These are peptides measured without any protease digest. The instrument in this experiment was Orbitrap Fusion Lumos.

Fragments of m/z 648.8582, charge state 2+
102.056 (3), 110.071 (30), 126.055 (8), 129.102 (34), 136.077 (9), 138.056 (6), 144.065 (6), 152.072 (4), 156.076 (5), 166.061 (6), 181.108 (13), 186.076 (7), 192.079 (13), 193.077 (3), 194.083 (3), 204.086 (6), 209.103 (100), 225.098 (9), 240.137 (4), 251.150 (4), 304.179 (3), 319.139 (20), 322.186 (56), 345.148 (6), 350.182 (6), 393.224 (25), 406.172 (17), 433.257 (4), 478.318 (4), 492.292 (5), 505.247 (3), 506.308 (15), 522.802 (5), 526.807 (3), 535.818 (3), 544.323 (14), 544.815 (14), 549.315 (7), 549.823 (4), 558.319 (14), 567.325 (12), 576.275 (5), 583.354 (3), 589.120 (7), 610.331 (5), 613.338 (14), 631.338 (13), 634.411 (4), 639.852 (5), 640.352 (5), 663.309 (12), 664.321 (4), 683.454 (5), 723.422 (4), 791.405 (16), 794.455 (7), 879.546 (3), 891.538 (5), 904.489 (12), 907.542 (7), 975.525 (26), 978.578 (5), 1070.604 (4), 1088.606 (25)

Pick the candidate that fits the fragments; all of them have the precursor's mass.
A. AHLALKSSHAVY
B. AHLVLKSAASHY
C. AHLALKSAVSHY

Result: C, AHLALKSAVSHY. Totals of matched b and y ions: 14 for A, 11 for B and 17 for C.

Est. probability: 0.99
Fragment assignments: y2 = 319.139 | y3 = 406.172 | y5 = 576.275 | y6 = 663.309 | y7 = 791.405 | y8 = 904.489 | y9 = 975.525 | y10 = 1088.606 | y10²⁺ = 544.815 | y11²⁺ = 613.338 | b2 = 209.103 | b3 = 322.186 | b4 = 393.224 | b5 = 506.308 | b9 = 891.538 | b10 = 978.578 | b11²⁺ = 558.319 | y10-H2O = 1070.604 | b3-H2O = 304.179 | b11-H2O²⁺ = 549.315 | a2 = 181.108 | prec-H2O²⁺ = 639.852 | int(SH) = 225.098 | int(HL) = 251.150 | H immonium = 110.071 | Y immonium = 136.077 | prec-H2O²⁺ 13C = 640.352